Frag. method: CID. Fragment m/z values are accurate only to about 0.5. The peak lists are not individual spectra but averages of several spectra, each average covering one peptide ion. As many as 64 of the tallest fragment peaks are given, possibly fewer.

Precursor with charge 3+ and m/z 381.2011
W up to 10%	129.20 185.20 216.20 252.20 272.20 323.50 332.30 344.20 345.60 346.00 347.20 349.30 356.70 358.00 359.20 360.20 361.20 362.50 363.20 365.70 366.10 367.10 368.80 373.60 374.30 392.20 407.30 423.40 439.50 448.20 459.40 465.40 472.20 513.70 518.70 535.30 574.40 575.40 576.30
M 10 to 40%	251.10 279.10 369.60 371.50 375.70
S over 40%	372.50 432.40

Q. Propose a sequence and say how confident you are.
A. DYLSQKPYK
Confidence: 0.99

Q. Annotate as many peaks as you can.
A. 432.40 is y7^2+ | 251.10 is a2 or y6^3+ | 375.70 is y6^2+ | 279.10 is b2 | 407.30 is y3 | 374.30 is b3-H2O | 359.20 is b6-H2O^2+ | 535.30 is y4

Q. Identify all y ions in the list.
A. y3, y4, y6 and y7.